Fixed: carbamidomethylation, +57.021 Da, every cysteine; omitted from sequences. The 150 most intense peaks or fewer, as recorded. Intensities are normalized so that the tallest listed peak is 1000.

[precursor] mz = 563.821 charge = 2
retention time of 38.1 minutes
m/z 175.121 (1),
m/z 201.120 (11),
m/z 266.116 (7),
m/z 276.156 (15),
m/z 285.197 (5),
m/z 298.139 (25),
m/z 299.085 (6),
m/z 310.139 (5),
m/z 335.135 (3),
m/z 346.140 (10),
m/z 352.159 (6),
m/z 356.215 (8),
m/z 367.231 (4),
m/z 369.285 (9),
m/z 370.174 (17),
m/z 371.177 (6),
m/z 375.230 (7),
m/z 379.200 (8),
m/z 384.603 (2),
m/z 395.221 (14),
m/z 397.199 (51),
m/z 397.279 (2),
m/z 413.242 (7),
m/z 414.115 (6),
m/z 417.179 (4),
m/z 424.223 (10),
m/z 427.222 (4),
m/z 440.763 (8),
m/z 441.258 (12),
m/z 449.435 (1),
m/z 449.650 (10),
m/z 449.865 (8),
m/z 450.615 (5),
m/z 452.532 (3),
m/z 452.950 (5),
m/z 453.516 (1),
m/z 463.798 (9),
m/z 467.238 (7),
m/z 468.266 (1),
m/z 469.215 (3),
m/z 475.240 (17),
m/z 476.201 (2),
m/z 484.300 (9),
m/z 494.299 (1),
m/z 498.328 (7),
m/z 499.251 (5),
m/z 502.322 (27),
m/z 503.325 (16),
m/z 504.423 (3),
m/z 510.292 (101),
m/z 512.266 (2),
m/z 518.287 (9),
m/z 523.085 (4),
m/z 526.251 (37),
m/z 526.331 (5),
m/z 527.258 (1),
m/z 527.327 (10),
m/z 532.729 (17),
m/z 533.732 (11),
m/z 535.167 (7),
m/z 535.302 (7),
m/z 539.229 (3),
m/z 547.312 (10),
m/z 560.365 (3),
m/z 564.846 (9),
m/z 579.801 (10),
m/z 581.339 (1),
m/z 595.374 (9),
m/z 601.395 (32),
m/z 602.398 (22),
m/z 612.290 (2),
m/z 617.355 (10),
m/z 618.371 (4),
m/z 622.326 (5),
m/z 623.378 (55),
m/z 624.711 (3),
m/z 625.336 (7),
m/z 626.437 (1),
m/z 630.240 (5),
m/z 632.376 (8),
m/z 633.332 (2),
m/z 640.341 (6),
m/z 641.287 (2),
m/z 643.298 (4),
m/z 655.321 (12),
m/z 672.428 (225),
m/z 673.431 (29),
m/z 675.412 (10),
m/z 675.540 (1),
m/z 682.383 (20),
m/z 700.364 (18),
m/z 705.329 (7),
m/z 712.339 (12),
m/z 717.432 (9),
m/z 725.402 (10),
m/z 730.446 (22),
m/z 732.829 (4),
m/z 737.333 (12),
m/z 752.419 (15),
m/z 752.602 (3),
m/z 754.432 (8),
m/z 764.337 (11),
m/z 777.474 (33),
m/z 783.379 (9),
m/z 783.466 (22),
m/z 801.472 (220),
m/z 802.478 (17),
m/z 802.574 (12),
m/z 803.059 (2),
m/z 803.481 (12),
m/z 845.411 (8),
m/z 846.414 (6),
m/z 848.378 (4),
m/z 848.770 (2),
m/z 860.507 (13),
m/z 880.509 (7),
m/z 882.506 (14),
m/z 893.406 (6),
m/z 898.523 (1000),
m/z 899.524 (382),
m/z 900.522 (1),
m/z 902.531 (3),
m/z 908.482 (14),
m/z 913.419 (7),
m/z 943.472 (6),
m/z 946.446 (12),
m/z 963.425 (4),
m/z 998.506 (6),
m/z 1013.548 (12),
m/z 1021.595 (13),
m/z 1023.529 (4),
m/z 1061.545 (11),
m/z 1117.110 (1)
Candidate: DIPEAVLIEK, probability 0.99
PTMs: none | Chemical formula: C51H87N11O17 | Theoretical neutral mass: 1125.6281 Da | Explained intensity: 73% | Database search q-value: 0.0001 | Measured neutral mass: 1125.627 Da
Peak assignments: {"276.156": "y2 +EK", "502.322": "y4 +LI", "601.395": "y5 +V", "672.428": "y6 +A", "801.472": "y7 +E", "898.523": "y8 +P", "526.251": "b5", "783.466": "y7-H2O", "880.509": "y8-H2O", "440.763": "y8-H2O++", "441.258": "y8-NH3++", "201.120": "a2", "298.139": "int(PEA)", "397.279": "int(AVLI)", "413.242": "int(EAVL)", "510.292": "int(PEAVL)", "623.378": "int(PEAVLI)", "503.325": "y4 iso1", "527.258": "b5 iso1", "602.398": "y5 iso1", "673.431": "y6 iso1", "802.478": "y7 iso1", "803.481": "y7 iso2", "899.524": "y8 iso1", "900.522": "y8 iso2"}

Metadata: Species of origin: Flavobacterium johnsoniae. enzyme=trypsin. The mass spectrometer was timsTOF Pro.